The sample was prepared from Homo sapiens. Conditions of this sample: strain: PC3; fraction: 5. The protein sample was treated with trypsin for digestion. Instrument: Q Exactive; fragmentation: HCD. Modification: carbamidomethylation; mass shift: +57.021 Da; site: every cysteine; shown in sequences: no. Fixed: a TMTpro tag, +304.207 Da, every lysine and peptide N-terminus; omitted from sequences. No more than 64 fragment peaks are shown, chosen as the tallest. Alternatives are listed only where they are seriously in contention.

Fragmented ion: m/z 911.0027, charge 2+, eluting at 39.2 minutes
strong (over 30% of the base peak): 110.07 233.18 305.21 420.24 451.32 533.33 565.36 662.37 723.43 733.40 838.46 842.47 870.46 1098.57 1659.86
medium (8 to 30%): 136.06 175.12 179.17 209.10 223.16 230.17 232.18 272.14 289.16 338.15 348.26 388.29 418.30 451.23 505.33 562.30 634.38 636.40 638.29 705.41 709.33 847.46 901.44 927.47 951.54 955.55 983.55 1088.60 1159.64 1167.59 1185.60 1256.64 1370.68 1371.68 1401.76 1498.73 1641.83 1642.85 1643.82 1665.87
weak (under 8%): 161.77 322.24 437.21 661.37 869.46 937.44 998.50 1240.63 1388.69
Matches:
- DLEAHIDSANK (prob. 0.99)
Precursor error: -0.9 ppm
Intensity explained: 71%
Protein match: Myosin-9 (MYH9, P35579)
Position in protein: 1621-1631
Species: Homo sapiens
Measured neutral mass: 1819.991 Da
Peak assignments:
451.32 → y1 +K
565.36 → y2 +N
636.40 → y3 +A
723.43 → y4 +S
838.46 → y5 +D
951.54 → y6 +I
1088.60 → y7 +H
1159.64 → y8 +A
1401.76 → y10 +LE
420.24 → b1 +D
533.33 → b2 +L
662.37 → b3 +E
733.40 → b4 +A
870.46 → b5 +H
983.55 → b6 +I
1098.57 → b7 +D
1185.60 → b8 +S
1256.64 → b9 +A
1370.68 → b10 +N
1167.59 → b8-H2O
505.33 → a2
634.38 → a3
705.41 → a4
842.47 → a5
955.55 → a6
209.10 → AH internal
338.15 → EAH internal
437.21 → AHID internal
451.23 → LEAH internal
110.07 → H immonium
305.21 → whole tag
1371.68 → b10 iso1